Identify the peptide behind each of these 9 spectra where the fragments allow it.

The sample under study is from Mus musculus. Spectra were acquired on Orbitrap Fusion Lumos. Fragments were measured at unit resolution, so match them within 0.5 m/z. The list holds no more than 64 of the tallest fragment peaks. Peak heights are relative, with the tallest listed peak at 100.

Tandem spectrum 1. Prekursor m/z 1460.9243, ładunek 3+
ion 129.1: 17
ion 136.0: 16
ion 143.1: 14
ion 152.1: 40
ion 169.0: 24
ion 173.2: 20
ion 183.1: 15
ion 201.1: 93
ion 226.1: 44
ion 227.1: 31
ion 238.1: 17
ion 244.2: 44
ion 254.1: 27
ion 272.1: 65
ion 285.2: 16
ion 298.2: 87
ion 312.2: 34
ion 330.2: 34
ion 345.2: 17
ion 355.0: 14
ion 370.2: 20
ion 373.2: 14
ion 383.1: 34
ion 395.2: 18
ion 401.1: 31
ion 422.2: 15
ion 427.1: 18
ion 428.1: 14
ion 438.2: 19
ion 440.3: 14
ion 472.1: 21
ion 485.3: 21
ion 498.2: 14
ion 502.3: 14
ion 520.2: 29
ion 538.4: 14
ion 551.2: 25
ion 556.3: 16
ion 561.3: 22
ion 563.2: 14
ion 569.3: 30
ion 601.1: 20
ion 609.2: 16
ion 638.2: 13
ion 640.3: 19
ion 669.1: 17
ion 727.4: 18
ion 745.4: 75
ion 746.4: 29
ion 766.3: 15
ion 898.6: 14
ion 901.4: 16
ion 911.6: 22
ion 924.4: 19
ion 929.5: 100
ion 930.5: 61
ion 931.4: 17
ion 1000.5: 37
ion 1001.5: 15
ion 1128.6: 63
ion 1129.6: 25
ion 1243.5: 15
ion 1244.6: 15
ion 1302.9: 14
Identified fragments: no assignments
Proposed sequence: none found

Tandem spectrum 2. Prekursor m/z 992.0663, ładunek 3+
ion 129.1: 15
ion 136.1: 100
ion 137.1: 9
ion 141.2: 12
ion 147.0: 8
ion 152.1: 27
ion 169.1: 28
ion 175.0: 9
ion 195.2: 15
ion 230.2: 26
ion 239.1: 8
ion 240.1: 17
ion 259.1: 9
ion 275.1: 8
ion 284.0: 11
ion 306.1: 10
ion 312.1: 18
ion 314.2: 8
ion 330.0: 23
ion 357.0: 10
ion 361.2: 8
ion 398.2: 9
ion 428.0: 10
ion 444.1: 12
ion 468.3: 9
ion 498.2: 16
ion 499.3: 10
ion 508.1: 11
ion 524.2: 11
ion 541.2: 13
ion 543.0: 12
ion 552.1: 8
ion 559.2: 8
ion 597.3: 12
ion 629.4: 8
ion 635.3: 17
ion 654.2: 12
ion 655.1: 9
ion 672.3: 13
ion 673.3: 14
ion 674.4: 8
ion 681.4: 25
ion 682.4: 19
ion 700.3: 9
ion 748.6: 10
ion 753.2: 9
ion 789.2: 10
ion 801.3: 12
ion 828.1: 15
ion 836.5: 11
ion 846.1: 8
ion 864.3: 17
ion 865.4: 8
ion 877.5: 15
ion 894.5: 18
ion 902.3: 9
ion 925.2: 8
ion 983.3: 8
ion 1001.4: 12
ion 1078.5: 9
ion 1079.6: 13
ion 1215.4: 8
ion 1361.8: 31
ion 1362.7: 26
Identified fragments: 129.1 = y1-18; 147.0 = y1; 230.2 = b2; 361.2 = y3; 498.2 = y4; 597.3 = y10(2+); 635.3 = y5; 673.3 = b7-98; 681.4 = y12(2+); 748.6 = y6; 801.3 = y15(2+); 877.5 = y7; 983.3 = b9-18; 1001.4 = b9; 1078.5 = y9; 1361.8 = y12; 1362.7 = y12 iso1
Proposed sequence: TQS(ph)DDSGDDDEEPAAPADNSELHHTLK [weak, 60%] or TQSDDS(ph)GDDDEEPAAPADNSELHHTLK [very weak, 35%] or T(ph)QSDDSGDDDEEPAAPADNSELHHTLK [very weak, 5%]
The site of the modification is ambiguous.
Source protein: Oxysterol-binding protein 2 (Osbp2, Q5QNQ6) | Species: Mus musculus

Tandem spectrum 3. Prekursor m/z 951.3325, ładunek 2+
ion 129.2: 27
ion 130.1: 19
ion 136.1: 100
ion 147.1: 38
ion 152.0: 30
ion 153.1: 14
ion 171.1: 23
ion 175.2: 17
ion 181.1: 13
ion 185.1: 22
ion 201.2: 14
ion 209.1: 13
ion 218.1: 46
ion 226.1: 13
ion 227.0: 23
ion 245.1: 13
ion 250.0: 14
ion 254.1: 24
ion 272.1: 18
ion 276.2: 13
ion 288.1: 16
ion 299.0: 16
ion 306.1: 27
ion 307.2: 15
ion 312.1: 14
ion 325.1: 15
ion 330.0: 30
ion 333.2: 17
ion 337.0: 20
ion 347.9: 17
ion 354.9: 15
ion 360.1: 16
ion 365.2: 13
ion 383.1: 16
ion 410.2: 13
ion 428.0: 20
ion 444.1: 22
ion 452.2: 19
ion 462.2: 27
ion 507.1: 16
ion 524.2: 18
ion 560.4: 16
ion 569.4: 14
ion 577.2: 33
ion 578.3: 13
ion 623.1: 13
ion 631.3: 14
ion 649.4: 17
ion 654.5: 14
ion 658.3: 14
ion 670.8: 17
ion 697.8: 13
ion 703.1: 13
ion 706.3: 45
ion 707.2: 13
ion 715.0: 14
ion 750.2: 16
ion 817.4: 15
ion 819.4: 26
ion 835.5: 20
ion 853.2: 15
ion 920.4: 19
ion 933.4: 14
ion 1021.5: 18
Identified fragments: 147.1 = y1; 218.1 = y2; 333.2 = y3; 462.2 = y4; 577.2 = y5; 578.3 = y5 iso1; 706.3 = y6; 707.2 = y6 iso1; 819.4 = y7; 853.2 = a7; 920.4 = y8; 1021.5 = y9
Proposed sequence: ESS(ph)DS(ph)TNTTIEDEDAK [very weak, 20%] or ES(ph)SDS(ph)TNTTIEDEDAK [very weak, 20%] or ESSDS(ph)T(ph)NTTIEDEDAK [very weak, 20%] or ES(ph)S(ph)DSTNTTIEDEDAK [very weak, 15%]
The site of the modification is ambiguous.

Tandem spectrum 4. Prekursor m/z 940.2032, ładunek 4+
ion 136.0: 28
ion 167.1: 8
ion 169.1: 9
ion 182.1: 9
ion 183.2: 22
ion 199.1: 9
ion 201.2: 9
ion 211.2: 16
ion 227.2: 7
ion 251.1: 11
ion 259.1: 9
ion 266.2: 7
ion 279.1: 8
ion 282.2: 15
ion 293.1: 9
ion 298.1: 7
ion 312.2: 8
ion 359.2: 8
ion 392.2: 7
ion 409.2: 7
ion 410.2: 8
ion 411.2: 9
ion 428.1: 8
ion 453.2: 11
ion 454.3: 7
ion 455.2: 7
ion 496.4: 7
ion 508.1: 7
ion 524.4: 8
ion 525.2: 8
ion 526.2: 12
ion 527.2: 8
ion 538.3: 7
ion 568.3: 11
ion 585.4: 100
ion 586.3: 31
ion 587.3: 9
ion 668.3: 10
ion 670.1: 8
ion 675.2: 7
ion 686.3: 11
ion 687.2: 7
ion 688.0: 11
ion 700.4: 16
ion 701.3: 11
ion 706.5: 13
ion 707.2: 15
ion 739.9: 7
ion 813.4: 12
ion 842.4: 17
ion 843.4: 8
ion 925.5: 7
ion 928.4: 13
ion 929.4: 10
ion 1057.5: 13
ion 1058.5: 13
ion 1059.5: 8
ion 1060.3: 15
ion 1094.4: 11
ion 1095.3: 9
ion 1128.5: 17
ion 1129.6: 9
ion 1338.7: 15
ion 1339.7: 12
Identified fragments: no assignments
Proposed sequence: unassigned

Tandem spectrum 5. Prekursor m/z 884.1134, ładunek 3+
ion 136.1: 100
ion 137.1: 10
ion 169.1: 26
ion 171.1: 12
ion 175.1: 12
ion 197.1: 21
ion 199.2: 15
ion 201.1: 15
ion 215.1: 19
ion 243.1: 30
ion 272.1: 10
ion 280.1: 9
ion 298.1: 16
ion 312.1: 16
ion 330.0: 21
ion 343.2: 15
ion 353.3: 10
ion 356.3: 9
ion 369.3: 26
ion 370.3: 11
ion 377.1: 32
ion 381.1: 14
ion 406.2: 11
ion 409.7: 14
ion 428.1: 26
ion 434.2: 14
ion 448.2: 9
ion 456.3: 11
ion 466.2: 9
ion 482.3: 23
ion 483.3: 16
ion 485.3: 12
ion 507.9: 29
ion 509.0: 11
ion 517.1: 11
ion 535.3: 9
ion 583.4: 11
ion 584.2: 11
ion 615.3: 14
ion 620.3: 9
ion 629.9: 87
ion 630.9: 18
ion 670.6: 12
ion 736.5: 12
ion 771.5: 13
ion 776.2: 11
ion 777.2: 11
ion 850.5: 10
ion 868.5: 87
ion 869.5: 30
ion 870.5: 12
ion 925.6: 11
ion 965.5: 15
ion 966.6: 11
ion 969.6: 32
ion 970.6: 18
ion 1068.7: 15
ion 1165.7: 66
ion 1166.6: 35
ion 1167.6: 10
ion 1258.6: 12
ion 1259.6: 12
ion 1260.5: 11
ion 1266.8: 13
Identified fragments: no assignments
Proposed sequence: unassigned

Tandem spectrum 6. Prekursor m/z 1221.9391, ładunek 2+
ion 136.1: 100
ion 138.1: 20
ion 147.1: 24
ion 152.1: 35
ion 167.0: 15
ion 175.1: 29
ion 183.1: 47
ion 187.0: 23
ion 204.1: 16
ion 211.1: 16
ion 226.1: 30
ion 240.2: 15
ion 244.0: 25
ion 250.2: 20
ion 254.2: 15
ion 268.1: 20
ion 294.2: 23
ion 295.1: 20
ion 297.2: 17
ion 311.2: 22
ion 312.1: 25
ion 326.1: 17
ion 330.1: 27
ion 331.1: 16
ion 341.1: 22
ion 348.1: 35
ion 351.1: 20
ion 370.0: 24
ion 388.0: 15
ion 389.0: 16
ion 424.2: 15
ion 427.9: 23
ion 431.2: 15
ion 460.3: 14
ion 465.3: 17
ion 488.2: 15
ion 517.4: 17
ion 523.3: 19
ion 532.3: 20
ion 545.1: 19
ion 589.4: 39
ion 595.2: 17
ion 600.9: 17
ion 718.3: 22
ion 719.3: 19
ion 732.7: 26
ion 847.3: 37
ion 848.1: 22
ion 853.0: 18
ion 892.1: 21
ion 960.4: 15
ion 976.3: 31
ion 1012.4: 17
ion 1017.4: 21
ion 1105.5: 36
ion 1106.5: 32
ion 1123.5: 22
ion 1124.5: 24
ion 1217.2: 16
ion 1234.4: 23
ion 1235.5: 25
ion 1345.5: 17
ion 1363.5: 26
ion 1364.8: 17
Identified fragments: no assignments
Proposed sequence: unidentified

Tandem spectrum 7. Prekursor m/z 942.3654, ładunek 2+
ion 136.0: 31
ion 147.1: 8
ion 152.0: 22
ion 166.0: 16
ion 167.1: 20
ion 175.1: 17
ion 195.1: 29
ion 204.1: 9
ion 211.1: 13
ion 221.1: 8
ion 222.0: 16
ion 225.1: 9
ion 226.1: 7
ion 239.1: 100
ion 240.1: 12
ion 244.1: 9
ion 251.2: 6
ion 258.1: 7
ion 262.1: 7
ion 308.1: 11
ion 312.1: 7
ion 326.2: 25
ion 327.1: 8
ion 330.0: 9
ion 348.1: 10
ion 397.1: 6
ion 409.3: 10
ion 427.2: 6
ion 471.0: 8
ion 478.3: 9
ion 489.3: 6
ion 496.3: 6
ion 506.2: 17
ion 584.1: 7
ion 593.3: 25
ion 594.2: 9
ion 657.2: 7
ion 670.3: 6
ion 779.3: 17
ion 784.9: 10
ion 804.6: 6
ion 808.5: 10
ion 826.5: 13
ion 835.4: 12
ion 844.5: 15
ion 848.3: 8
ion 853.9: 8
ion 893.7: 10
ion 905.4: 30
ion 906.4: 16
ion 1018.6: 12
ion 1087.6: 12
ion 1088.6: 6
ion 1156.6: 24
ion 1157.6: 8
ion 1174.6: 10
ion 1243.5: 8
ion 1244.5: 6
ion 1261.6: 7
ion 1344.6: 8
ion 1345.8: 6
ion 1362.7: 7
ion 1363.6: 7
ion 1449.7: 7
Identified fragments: 175.1 = y1; 211.1 = a2; 221.1 = b2-18; 222.0 = b2-17; 239.1 = b2; 244.1 = y2-18; 262.1 = y2; 308.1 = b3-18; 326.2 = b3; 409.3 = y3; 427.2 = b4; 489.3 = y4-17; 496.3 = b5-98; 506.2 = y4; 593.3 = y5; 670.3 = b7-98; 779.3 = y7; 848.3 = y8-98; 893.7 = precursor-98(2+); 905.4 = y9-98; 906.4 = y9-98 iso1
Proposed sequence: THSTS(ph)SSIGS(ph)GESPFSR [weak, 55%] or THSTSSS(ph)IGS(ph)GESPFSR [very weak, 20%] or THSTSS(ph)SIGS(ph)GESPFSR [very weak, 15%]
The site of the modification is ambiguous.
Source protein: Protein NDRG3 (Ndrg3, Q9QYF9) | Species: Mus musculus

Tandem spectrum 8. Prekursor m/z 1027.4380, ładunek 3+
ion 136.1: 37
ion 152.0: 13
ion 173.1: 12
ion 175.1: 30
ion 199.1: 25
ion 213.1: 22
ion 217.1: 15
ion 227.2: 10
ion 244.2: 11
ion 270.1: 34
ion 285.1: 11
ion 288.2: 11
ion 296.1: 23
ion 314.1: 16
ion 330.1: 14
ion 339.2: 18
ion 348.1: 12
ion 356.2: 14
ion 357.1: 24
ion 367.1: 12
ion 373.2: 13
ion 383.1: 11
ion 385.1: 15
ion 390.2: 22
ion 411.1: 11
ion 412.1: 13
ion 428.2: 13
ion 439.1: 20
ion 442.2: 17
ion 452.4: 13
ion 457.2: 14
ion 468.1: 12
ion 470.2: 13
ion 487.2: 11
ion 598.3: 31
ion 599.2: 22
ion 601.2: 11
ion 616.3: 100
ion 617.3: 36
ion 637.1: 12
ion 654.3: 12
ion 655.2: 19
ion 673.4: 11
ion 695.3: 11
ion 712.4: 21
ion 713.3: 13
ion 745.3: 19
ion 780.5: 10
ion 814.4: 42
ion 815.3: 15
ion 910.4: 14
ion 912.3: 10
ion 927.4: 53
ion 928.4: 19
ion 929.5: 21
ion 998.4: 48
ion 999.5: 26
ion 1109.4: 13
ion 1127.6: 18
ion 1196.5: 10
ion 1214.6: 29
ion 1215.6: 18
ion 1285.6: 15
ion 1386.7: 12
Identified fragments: no assignments
Proposed sequence: no reliable match

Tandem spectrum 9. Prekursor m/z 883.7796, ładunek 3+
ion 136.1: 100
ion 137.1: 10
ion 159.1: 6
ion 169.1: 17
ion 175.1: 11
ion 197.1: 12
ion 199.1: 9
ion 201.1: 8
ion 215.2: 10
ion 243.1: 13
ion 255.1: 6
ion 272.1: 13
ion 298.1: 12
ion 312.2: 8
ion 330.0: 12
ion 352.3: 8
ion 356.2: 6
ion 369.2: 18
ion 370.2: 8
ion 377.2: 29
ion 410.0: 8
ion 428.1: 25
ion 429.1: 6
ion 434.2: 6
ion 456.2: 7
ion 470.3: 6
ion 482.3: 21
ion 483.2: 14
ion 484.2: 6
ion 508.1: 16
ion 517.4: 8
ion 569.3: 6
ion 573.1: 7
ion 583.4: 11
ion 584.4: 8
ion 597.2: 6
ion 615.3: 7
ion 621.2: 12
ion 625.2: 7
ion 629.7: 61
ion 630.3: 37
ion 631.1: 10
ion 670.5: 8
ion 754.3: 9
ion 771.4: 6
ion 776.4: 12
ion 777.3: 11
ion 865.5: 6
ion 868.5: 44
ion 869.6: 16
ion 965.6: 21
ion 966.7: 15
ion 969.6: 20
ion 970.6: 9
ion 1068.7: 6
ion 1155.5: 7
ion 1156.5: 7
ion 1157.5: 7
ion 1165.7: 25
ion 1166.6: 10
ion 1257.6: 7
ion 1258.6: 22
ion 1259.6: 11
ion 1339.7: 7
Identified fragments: 175.1 = y1; 215.2 = a2; 243.1 = b2; 255.1 = y2-17; 272.1 = y2; 356.2 = b3; 456.2 = y4; 569.3 = y5; 583.4 = y11(2+); 670.5 = y6; 754.3 = b7-98; 771.4 = y7; 868.5 = y8; 869.6 = y8 iso1; 969.6 = y9; 970.6 = y9 iso1; 1068.7 = y10; 1165.7 = y11; 1166.6 = y11 iso1
Proposed sequence: ELILS(ph)SEPS(ph)PAVTPVTPTTLIAPR [very weak, 35%] or ELILSS(ph)EPS(ph)PAVTPVTPTTLIAPR [very weak, 20%] or ELILSSEPS(ph)PAVT(ph)PVTPTTLIAPR [very weak, 15%] or ELILS(ph)SEPSPAVT(ph)PVTPTTLIAPR [very weak, 15%]
The site of the modification is ambiguous.
Source protein: Sorting nexin-2 (Snx2, Q9CWK8) | Species: Mus musculus